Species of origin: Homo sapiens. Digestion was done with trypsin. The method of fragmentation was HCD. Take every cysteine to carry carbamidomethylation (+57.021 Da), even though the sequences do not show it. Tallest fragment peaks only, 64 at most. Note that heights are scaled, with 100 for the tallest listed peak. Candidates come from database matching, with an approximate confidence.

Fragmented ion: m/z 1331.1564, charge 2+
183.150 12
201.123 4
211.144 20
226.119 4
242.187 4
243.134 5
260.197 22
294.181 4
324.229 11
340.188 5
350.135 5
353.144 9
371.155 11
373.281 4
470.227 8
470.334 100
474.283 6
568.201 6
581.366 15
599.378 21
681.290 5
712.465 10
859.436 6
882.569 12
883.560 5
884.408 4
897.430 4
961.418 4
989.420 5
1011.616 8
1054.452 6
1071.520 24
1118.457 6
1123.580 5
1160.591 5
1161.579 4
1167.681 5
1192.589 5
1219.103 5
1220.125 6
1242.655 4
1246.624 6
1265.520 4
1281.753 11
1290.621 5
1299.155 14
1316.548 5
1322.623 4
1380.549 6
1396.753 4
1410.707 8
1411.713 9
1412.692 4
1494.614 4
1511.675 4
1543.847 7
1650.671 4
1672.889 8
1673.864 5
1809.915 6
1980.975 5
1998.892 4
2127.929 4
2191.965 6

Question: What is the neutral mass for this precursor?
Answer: In daltons, 2660.298, from (m/z − 1.00728) × 2.

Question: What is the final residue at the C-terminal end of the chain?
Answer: K = lysine.

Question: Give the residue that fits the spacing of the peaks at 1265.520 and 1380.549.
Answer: The difference is 115.029, which corresponds to aspartate (D), residue mass 115.027.

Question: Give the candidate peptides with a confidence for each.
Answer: YDAM(ox)ALGNHEFDNGVEGLIEPLLK (99%)

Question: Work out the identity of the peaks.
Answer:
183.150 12 internal PL-CO
201.123 4 unassigned
211.144 20 internal PL
226.119 4 unassigned
242.187 4 y2-H2O
243.134 5 internal IE
260.197 22 y2
294.181 4 unassigned
324.229 11 internal PLL
340.188 5 internal IEP
350.135 5 b3
353.144 9 unassigned
371.155 11 unassigned
373.281 4 y3
470.227 8 unassigned
470.334 100 y4
474.283 6 unassigned
568.201 6 b5
581.366 15 y5-H2O
599.378 21 y5
681.290 5 b6
712.465 10 y6
859.436 6 unassigned
882.569 12 y8
883.560 5 unassigned
884.408 4 unassigned
897.430 4 unassigned
961.418 4 a9
989.420 5 b9
1011.616 8 y9
1054.452 6 unassigned
1071.520 24 unassigned
1118.457 6 b10
1123.580 5 unassigned
1160.591 5 unassigned
1161.579 4 unassigned
1167.681 5 y11
1192.589 5 unassigned
1219.103 5 unassigned
1220.125 6 unassigned
1242.655 4 unassigned
1246.624 6 unassigned
1265.520 4 b11
1281.753 11 y12
1290.621 5 unassigned
1299.155 14 parent-CH4SO++
1316.548 5 b12-CH4SO
1322.623 4 parent-NH3++
1380.549 6 b12
1396.753 4 y13
1410.707 8 unassigned
1411.713 9 unassigned
1412.692 4 unassigned
1494.614 4 b13
1511.675 4 unassigned
1543.847 7 y14
1650.671 4 b15
1672.889 8 y15
1673.864 5 unassigned
1809.915 6 y16
1980.975 5 y18
1998.892 4 unassigned
2127.929 4 unassigned
2191.965 6 b20

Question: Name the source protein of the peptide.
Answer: 5'-nucleotidase (NT5E, P21589), residues 110 to 133.